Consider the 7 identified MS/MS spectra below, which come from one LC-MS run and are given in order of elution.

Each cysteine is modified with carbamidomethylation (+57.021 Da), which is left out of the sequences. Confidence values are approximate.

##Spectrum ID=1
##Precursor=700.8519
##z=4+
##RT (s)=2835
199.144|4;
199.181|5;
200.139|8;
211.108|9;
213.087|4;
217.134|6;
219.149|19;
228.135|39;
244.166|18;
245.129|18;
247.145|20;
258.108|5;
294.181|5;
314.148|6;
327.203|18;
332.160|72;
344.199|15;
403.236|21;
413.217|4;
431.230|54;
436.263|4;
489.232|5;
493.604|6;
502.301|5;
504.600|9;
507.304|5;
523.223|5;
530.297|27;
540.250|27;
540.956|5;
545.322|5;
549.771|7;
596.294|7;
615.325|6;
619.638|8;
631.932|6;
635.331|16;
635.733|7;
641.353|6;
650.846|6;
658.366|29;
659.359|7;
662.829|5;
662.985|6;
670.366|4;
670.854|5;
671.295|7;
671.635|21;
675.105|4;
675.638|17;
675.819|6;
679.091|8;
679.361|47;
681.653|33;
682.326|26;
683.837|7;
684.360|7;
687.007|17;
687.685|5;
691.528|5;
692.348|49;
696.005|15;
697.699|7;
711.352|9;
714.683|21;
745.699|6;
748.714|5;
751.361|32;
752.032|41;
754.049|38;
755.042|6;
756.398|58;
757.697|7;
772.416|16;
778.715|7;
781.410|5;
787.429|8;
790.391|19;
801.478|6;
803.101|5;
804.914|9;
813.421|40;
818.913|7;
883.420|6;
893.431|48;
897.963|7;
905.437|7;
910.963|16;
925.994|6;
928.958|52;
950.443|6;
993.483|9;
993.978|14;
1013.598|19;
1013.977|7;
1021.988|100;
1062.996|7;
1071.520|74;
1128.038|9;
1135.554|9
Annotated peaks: 244.166 y2, 615.325 y11^2, 650.846 y12^2, 756.398 y14^2, 504.600 y14^3, 813.421 y15^2, 893.431 y16^2, 928.958 y17^2, 619.638 y17^3, 993.483 y18^2, 1021.988 y19^2, 681.653 y19^3, 1071.520 y20^2, 714.683 y20^3, 1135.554 y21^2, 790.391 y22^3, 332.160 b3, 431.230 b4, 530.297 b5, 658.366 b6, 804.914 y15-NH3^2, 1062.996 y20-NH3^2, 314.148 b3-H2O, 413.217 b4-H2O, 1013.977 b19-H2O^2, 403.236 a4, 502.301 a5, 199.144 int VV, 200.139 int VQ-CO, 217.134 int PF-CO, 219.149 int FV-CO, 228.135 int VQ, 245.129 int PF, 247.145 int FV, 258.108 int GEA, 327.203 int VVQ, 344.199 int PFV, 993.978 y18^2 M+1
Interpretation: SPFVVQVGEACNPNACRASGRGLQPK isolated at M+1 [90%]

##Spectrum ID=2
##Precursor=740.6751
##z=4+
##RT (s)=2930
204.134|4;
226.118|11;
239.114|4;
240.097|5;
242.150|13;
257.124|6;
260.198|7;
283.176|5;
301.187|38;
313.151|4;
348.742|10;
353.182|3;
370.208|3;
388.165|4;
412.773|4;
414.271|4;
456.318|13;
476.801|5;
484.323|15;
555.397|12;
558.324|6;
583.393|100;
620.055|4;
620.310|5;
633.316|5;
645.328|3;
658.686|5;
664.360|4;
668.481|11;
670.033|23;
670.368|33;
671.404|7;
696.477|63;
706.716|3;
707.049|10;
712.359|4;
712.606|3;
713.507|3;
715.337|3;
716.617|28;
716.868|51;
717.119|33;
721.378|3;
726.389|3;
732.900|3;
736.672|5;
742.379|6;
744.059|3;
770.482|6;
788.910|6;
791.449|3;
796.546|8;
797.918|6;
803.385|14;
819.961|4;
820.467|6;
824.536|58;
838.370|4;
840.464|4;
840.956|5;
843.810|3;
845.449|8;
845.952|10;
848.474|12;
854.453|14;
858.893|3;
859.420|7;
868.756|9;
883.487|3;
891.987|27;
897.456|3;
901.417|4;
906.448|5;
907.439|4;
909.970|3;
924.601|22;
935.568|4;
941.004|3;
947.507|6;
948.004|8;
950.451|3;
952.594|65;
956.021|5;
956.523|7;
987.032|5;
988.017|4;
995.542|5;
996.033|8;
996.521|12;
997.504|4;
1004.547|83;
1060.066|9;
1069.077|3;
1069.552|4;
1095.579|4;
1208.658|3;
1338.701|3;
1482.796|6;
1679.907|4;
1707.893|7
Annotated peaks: 204.134 y2, 301.187 y3, 414.271 y4, 558.324 y6, 671.404 y7, 770.482 y8, 791.449 y15^2, 819.961 y16^2, 848.474 y17^2, 891.987 y18^2, 956.021 y19^2, 1004.547 y20^2, 670.033 y20^3, 484.323 b4, 583.393 b5, 696.477 b6, 348.742 b6^2, 824.536 b7, 412.773 b7^2, 952.594 b8, 476.801 b8^2, 820.467 b23^3, 283.176 y3-H2O, 242.150 y5-H2O^2, 947.507 y19-NH3^2, 995.542 y20-H2O^2, 996.033 y20-NH3^2, 1060.066 y21-NH3^2, 935.568 b8-NH3, 555.397 a5, 668.481 a6, 796.546 a7, 924.601 a8, 226.118 int QP, 257.124 int QQ, 313.151 int PQS, 370.208 int LQQ, 670.368 y20^3 M+1, 948.004 y19-NH3^2 M+1, 956.523 y19^2 M+1
Interpretation: RITLVLQQPQSGGPQGHRHVVLGSLPGK [99%]

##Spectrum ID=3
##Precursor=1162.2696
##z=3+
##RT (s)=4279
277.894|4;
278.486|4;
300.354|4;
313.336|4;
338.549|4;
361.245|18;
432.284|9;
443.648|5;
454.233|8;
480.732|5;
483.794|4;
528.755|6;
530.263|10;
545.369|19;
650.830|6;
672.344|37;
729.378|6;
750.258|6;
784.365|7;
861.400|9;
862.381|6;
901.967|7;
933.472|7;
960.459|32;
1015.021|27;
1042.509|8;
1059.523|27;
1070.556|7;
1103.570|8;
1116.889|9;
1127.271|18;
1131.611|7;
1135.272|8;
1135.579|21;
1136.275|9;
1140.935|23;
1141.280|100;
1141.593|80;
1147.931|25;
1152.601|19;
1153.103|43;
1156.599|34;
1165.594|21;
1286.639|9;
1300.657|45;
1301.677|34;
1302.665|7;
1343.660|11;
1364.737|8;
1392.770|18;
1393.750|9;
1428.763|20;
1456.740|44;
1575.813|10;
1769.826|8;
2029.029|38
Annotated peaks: 361.245 y3, 432.284 y4, 545.369 y5, 1300.657 y11, 650.830 y11^2, 1428.763 y12, 1575.813 y13, 901.967 y16^2, 2029.029 y18, 1015.021 y18^2, 861.400 b7, 960.459 b8, 480.732 b8^2, 1059.523 b9, 530.263 b9^2, 1286.639 b11, 1343.660 b12, 672.344 b12^2, 1456.740 b13, 1042.509 b9-NH3, 1152.601 b21-H2O^2, 1153.103 b21-NH3^2, 1140.935 p-CH4SO^3, 1156.599 p-NH3^3, 454.233 int PEGVA
Interpretation: [+43.0058]-M[+15.9949]LRDQSAVVVQGLPEGVAFKHPENYDLATLK [90%]

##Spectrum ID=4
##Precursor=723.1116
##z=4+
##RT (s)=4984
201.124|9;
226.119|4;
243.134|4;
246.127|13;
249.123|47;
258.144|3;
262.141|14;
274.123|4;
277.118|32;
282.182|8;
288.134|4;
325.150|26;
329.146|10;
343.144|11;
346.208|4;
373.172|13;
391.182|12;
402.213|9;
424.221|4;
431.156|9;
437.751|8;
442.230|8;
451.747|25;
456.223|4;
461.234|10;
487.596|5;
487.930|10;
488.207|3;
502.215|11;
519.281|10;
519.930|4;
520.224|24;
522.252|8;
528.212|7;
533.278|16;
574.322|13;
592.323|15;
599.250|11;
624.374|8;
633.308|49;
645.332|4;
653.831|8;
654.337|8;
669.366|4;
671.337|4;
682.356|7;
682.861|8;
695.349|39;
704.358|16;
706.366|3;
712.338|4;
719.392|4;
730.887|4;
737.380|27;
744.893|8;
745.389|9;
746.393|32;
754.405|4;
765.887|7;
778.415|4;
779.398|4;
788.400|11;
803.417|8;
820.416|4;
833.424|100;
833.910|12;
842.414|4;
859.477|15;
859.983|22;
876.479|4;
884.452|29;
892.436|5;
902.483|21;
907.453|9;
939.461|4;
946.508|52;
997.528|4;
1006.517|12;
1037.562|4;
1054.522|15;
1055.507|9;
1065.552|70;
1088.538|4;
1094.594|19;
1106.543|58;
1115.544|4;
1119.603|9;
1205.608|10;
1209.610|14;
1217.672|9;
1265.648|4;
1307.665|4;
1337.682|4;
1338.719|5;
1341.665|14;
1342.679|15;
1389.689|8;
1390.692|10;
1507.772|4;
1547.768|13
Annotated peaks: 262.141 y2, 391.182 y3, 520.224 y4, 633.308 y5, 746.393 y6, 833.424 y7, 946.508 y8, 1106.543 y9, 1205.608 y10, 653.831 y11^2, 1547.768 y14, 1209.610 y21^2, 277.118 b2, 1341.665 b11, 671.337 b11^2, 842.414 b15^2, 373.172 y3-H2O, 502.215 y4-H2O, 1088.538 y9-H2O, 249.123 a2, 201.124 int TV, 243.134 int LE, 246.127 int CL-CO, 258.144 int GTV, 274.123 int CL, 442.230 int PSGTV, 592.323 int PPLFH, 706.366 int PLFHPN, 654.337 y11^2 M+1, 1342.679 b11 M+1
Interpretation: FEPPLFHPNVYPSGTVCLSILEEDK isolated at M+1 [90%]

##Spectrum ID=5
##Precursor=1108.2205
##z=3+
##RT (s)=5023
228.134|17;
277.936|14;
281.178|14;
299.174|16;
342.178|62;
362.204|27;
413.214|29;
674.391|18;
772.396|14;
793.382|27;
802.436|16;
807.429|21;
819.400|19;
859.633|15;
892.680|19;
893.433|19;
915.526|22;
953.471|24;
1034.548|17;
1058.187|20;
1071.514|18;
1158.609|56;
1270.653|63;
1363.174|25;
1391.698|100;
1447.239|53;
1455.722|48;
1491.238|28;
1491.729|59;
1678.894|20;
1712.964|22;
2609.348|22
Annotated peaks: 362.204 y3, 674.391 y6, 802.436 y7, 915.526 y8, 1158.609 y10, 1363.174 y24^2, 1391.698 y25^2, 1455.722 y26^2, 1491.238 y27^2, 342.178 b3, 413.214 b4, 1447.239 y26-NH3^2, 953.471 b18-H2O^2, 228.134 int VQ, 1491.729 y27^2 M+1
Interpretation: [+43.0058]-AVQAQGGESQQEAQRLQAQLNELQAQLSQK [90%]

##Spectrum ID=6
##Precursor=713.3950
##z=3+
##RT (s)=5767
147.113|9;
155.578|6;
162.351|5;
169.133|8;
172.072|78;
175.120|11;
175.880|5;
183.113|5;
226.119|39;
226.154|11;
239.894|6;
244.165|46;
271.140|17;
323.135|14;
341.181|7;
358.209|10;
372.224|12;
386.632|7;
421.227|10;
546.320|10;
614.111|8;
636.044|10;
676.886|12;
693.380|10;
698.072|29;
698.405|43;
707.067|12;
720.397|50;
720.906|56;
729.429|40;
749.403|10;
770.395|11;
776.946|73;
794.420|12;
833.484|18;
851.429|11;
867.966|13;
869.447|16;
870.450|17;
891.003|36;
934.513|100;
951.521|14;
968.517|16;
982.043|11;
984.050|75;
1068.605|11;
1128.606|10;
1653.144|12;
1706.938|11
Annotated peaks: 147.113 y1, 244.165 y2, 358.209 y3, 676.886 y12^2, 720.397 y13^2, 776.946 y14^2, 833.484 y15^2, 891.003 y16^2, 934.513 y17^2, 984.050 y18^2, 172.072 b1, 271.140 b2, 226.154 y2-H2O, 341.181 y3-NH3
Interpretation: [+43.0058]-QVSDLISVLREANQAINPK [99%]

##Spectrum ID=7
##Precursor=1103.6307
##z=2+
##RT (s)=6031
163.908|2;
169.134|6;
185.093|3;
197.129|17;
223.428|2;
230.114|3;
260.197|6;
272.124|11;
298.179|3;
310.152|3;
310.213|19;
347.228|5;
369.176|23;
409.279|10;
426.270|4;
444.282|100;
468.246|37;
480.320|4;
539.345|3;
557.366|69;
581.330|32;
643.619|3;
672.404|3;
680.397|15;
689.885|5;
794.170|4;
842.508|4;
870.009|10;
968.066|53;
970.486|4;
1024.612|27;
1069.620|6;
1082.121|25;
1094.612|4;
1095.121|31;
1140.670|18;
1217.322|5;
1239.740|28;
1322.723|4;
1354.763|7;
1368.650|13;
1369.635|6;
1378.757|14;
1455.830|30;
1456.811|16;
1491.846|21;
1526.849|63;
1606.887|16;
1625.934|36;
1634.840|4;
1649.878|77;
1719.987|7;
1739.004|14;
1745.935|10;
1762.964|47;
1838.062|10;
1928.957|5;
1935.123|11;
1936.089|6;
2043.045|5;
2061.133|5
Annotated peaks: 260.197 y2, 347.228 y3, 444.282 y4, 557.366 y5, 842.508 y8, 1140.670 y11, 1239.740 y12, 1354.763 y13, 1455.830 y14, 1526.849 y15, 1625.934 y16, 1739.004 y17, 870.009 y17^2, 1838.062 y18, 1935.123 y19, 968.066 y19^2, 1024.612 y20^2, 272.124 b2, 369.176 b3, 468.246 b4, 581.330 b5, 680.397 b6, 1649.878 b16, 1762.964 b17, 426.270 y4-H2O, 1745.935 b17-NH3, 1094.612 p-H2O^2, 1095.121 p-NH3^2, 169.134 int PV-CO, 185.093 int PS, 197.129 int PV, 310.213 int IPV, 409.279 int PVLV, 480.320 int PVLVA
Interpretation: [+43.0058]-DIPVLVATDVAARGLDIPSIK [99%]

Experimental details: Biological source: Homo sapiens. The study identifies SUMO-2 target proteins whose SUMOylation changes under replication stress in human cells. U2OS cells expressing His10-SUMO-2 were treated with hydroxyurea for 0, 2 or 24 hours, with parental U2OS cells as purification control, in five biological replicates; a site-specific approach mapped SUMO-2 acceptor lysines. Recorded for this sample: strain: U2OS; treatment: untreated; time: 0 h; extract: His10-SUMO-2 conjugate purification (denaturing). Digestion was done with trypsin. The data were collected using HCD fragmentation.